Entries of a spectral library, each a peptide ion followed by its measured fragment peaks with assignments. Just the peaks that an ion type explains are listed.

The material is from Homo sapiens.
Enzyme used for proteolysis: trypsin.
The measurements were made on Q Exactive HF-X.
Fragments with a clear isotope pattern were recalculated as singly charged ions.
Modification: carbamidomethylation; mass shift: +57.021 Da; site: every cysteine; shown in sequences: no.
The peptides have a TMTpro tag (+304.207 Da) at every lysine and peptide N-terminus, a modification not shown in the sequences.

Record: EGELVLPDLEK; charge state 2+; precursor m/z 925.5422
183.149 7 internal-LP-CO
211.144 6 internal-LP
213.087 4 internal-PD
300.155 4 internal-GEL
305.214 29 tag ion
326.171 4 internal-LPD
406.262 9 a1+
434.258 23 b1+
451.320 46 y1+
455.214 3 internal-PDLE
491.279 7 b2+
580.364 17 y2+
592.327 8 a3+
620.322 55 b3+
693.448 30 y3+
705.410 11 a4+
733.407 69 b4+
804.480 15 a5+
808.475 4 y4+
832.475 100 b5+
887.517 7 y5-H2O+
905.528 96 y5+
945.560 56 b6+
1018.612 31 y6+
1117.681 9 y7+
1157.638 12 b8+
1230.762 3 y8+
1399.759 4 b10+
1416.819 4 y10+
1850.091 23 precursor+
Match confidence: firm

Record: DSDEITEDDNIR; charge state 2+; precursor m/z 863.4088
158.092 9 y1-NH3+
175.119 62 y1+
271.177 6 y2-NH3+
288.203 6 y2+
305.214 25 tag ion
385.220 19 y3-NH3+
392.247 6 a1+
402.246 100 y3+
420.243 16 b1+
507.274 11 b2+
517.273 64 y4+
622.302 18 b3+
632.301 17 y5+
751.344 27 b4+
846.418 7 b5-H2O+
975.475 8 y8+
1104.517 53 y9+
Match confidence: firm

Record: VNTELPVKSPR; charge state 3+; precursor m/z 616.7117
175.119 21 y1+
255.145 23 y2-NH3+
272.172 28 y2+
305.214 24 tag ion
359.204 16 y3+
376.288 15 a1+
404.283 28 b1+
518.327 17 b2+
619.377 17 b3+
629.431 8 internal-PVK
716.466 7 internal-PVKS
720.422 8 a4+
748.418 50 b4+
791.506 7 y4+
861.502 25 b5+
970.603 16 y6-NH3+
987.629 100 y6+
1100.714 46 y7+
1229.756 14 y8+
1330.802 18 y9+
1427.816 9 y10-NH3+
1444.843 50 y10+
1848.123 83 precursor+
Match confidence: firm

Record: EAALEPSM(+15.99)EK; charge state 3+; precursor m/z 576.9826
305.214 44 tag ion
406.262 9 a1+
434.257 39 b1+
451.320 100 y1+
477.300 7 a2+
505.295 64 b2+
548.337 17 a3+
562.352 14 y2-H2O+
580.364 49 y2+
661.423 11 a4+
663.400 34 y3-CH4SO+
689.417 67 b4+
727.398 16 y3+
750.433 28 y4-CH4SO+
790.465 8 a5+
814.432 20 y4+
818.459 50 b5+
847.487 27 y5-CH4SO+
911.484 16 y5+
Match confidence: firm